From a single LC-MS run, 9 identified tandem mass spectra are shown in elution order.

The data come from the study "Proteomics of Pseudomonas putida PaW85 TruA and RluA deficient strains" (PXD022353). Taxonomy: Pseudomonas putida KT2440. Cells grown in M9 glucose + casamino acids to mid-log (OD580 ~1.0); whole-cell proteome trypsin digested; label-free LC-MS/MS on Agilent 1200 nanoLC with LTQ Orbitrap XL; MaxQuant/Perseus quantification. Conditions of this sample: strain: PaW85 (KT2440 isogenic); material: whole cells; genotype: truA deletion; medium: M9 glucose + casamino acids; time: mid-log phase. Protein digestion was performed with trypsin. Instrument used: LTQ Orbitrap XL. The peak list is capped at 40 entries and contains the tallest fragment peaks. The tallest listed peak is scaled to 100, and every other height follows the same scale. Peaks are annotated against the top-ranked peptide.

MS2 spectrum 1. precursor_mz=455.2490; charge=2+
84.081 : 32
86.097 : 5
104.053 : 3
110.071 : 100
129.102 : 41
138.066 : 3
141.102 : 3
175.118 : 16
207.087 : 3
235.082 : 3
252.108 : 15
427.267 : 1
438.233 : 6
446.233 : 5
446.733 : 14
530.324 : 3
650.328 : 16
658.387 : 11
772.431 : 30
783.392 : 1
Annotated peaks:
m/z 86.10: immonium L/I
m/z 110.07: immonium H
m/z 175.12: y1
m/z 235.08: b2-NH3
m/z 252.11: b2
m/z 446.73: precursor-NH3^2
m/z 530.32: y4
m/z 658.39: y5
m/z 772.43: y6
Peptide candidates: {"HNQLIER": 0.98}

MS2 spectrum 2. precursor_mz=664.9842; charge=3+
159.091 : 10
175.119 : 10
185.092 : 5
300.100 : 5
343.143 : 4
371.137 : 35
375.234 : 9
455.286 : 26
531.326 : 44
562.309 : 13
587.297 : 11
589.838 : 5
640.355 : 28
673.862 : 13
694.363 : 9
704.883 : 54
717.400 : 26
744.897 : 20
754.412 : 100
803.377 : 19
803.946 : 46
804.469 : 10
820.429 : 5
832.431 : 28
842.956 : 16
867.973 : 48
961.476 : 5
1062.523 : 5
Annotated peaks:
m/z 159.09: immonium W
m/z 175.12: y1
m/z 375.23: y3
m/z 531.33: y5
m/z 587.30: b5
m/z 717.40: y6
m/z 803.38: b7
m/z 832.43: y7
m/z 961.48: y8
m/z 1062.52: y9
Peptide candidates: {"LRDAMSEQTEDWGVTVR": 0.99}

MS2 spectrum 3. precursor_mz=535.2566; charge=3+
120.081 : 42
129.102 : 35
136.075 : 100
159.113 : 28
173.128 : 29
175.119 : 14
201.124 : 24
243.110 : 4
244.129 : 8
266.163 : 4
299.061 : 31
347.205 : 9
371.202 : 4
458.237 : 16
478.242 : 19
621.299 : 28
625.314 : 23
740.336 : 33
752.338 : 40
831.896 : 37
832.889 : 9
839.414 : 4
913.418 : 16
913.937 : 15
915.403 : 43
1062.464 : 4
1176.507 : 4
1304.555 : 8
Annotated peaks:
m/z 120.08: immonium F
m/z 129.10: y1-H2O
m/z 136.08: immonium Y
m/z 173.13: a2
m/z 201.12: b2
m/z 243.11: internal-GAN
m/z 244.13: internal-SVG
m/z 371.20: y3
m/z 458.24: y4
m/z 621.30: y5
m/z 752.34: y6
m/z 915.40: y7
m/z 1062.46: y8
m/z 1176.51: y9
m/z 1304.56: y11
Peptide candidates: {"ISVGANFYMYSHSK": 0.99}

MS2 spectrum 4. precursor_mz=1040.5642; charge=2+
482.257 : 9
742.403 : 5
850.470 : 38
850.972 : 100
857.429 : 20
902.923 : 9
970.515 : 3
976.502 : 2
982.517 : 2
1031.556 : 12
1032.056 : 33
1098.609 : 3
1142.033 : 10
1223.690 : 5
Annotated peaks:
m/z 482.26: y4
m/z 742.40: b6
m/z 857.43: b7
m/z 970.52: b8
m/z 982.52: y9
m/z 1031.56: precursor-H2O^2
m/z 1032.06: precursor-NH3^2
m/z 1098.61: b9
m/z 1223.69: y11
Peptide candidates: {"RNMIQVDLKGTTLQYATK": 0.90}

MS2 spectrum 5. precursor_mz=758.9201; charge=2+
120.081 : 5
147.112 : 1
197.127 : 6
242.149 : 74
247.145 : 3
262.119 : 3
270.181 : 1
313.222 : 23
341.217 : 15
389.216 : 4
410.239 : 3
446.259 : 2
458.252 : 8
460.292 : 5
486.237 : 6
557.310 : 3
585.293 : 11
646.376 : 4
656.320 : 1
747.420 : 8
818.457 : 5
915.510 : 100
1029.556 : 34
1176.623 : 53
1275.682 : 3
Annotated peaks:
m/z 120.08: immonium F
m/z 147.11: y1
m/z 242.15: b3
m/z 247.15: internal-VF
m/z 262.12: internal-FN
m/z 270.18: internal-GLV
m/z 313.22: y3-H2O
m/z 341.22: b4
m/z 446.26: y4
m/z 646.38: y6
m/z 747.42: y7
m/z 818.46: y8
m/z 915.51: y9
m/z 1029.56: y10
m/z 1176.62: y11
m/z 1275.68: y12
Peptide candidates: {"AGLVFNPATSLDALK": 0.99}

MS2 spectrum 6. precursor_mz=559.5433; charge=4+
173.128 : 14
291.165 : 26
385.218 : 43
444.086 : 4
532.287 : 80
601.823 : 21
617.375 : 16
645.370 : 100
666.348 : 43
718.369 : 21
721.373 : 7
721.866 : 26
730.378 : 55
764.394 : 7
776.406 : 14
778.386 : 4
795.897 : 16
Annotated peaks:
m/z 291.17: y3
m/z 385.22: b3
m/z 532.29: b4
m/z 601.82: y11^2
m/z 617.38: a5
m/z 645.37: b5
m/z 666.35: y12^2
m/z 721.37: y13-H2O^2
m/z 721.87: y13-NH3^2
m/z 730.38: y13^2
m/z 764.39: b12-H2O^2
m/z 776.41: b6
m/z 795.90: y14^2
Peptide candidates: {"RLDFLMQELNREANTLGSK": 0.90}

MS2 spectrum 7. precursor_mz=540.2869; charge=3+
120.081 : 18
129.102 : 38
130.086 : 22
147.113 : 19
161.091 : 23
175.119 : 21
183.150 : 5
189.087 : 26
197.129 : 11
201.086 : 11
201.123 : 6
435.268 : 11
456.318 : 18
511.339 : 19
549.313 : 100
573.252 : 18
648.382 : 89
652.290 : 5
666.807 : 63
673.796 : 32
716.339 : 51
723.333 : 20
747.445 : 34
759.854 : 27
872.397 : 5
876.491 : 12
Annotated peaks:
m/z 120.08: immonium F
m/z 175.12: y1
m/z 201.09: internal-AE
m/z 201.12: b2
m/z 435.27: y3
m/z 549.31: y4
m/z 573.25: b5
m/z 648.38: y5
m/z 747.45: y6
m/z 872.40: b8
m/z 876.49: y7
Peptide candidates: {"LSDQEVAEVVNFIR": 0.99}

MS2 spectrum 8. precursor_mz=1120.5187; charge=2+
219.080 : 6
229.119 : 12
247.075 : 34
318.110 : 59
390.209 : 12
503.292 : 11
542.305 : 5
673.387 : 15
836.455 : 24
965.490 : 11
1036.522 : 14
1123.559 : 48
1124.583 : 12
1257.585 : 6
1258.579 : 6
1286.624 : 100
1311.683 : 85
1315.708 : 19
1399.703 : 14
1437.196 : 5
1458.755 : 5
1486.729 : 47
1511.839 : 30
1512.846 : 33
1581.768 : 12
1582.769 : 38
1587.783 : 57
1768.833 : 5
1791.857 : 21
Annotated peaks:
m/z 219.08: a2
m/z 247.08: b2
m/z 318.11: b3
m/z 673.39: y6
m/z 836.46: y7
m/z 965.49: y8
m/z 1036.52: y9
m/z 1123.56: y10
m/z 1286.62: y11
m/z 1399.70: y12
m/z 1486.73: y13
m/z 1587.78: y14
m/z 1791.86: y16
Peptide candidates: {"DMAMGFTSIYSAEYGDQLLK": 0.99}

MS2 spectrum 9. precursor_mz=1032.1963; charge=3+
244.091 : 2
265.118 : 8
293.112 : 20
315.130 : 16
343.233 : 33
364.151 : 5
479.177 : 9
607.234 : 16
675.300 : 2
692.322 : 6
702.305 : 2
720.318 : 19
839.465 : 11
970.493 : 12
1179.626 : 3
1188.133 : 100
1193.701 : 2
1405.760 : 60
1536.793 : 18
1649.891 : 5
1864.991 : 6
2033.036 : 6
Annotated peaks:
m/z 244.09: internal-DQ
m/z 265.12: a2
m/z 293.11: b2
m/z 315.13: internal-ADQ
m/z 343.23: y3
m/z 364.15: b3
m/z 479.18: b4
m/z 607.23: b5
m/z 692.32: a6
m/z 702.31: b6-H2O
m/z 720.32: b6
m/z 1179.63: y23-NH3^2
m/z 1188.13: y23^2
m/z 1405.76: y13
m/z 1536.79: y14
m/z 1649.89: y15
m/z 1864.99: y17
Peptide candidates: {"YEADQIPAGATLSQLMPDGHLTLTIDPVK": 0.90}